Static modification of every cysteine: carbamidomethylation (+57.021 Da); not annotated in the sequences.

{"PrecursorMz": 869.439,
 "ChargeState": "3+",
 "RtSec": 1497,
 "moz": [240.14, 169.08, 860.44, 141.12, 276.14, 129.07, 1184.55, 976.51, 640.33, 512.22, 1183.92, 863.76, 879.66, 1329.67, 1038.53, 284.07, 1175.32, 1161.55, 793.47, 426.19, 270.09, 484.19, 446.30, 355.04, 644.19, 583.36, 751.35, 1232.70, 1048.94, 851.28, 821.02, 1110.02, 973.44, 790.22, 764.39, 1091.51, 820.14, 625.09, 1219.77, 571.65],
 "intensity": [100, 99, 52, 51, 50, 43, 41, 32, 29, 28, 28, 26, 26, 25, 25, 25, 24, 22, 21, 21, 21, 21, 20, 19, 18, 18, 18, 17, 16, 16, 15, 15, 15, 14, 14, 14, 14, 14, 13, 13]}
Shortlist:
* PAAPADEVKPAETPAANSDQTVAVKE - 0.90
Modifications: none; Formula: C111H180N30O42; Matched intensity: 51%; Bonds covered: 8 of 25; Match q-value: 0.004; Organism: Sus scrofa
Ion assignments: a2 141.12, b2 169.08, b3 240.14, y2 276.14, y4 446.30, b8 751.35, prec-H2O^3 863.76, y9 or b10 976.51, y21-NH3^2 or y21-H2O^2 1091.51, y11 1161.55, y23-H2O^2 1175.32, y23^2 1184.55, y24^2 1219.77, y12 1232.70, y13 1329.67

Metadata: Species sampled: Sus scrofa domesticus. Sample details: strain: Duroc; material: seminal plasma extracellular vesicles; method: nano-LC C18, Orbitrap Fusion Lumos, positive mode, data-dependent acquisition. Digested with trypsin. Fragmentation was carried out by HCD. Expect fragment mass errors of up to 0.5 m/z.